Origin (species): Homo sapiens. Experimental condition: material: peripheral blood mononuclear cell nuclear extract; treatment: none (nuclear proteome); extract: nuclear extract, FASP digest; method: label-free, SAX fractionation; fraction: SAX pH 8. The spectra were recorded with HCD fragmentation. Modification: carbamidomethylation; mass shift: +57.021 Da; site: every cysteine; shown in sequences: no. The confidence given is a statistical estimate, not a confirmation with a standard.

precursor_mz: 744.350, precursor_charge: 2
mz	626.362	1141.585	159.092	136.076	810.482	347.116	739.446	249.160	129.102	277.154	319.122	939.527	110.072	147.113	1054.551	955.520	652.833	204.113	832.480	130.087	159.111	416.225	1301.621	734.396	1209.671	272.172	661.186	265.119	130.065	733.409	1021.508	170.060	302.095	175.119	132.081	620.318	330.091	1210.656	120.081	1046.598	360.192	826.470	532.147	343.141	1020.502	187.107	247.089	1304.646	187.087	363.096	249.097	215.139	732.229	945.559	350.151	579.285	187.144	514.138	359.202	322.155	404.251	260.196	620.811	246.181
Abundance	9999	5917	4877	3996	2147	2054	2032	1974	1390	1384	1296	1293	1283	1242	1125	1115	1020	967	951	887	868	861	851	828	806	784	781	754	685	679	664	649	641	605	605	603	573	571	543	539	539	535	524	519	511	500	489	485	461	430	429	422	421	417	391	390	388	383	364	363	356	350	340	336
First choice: WCSDEALPLGSPR
Match confidence: 99%
Modifications: only the fixed ones | Intensity explained: 49% | Protein: Integrin beta-3 (ITGB3, P05106) | Protein's organism: Homo sapiens | Neutral mass: 1486.685 Da
Annotation: 159.092 Imm-W, 175.119 y1, 272.172 y2, 319.122 a2, 347.116 b2, 359.202 y3, 363.096 internal CSD, 416.225 y4, 626.362 y6, 739.446 y7, 810.482 y8, 939.527 y9, 1054.551 y10, 1141.585 y11, 1301.621 y12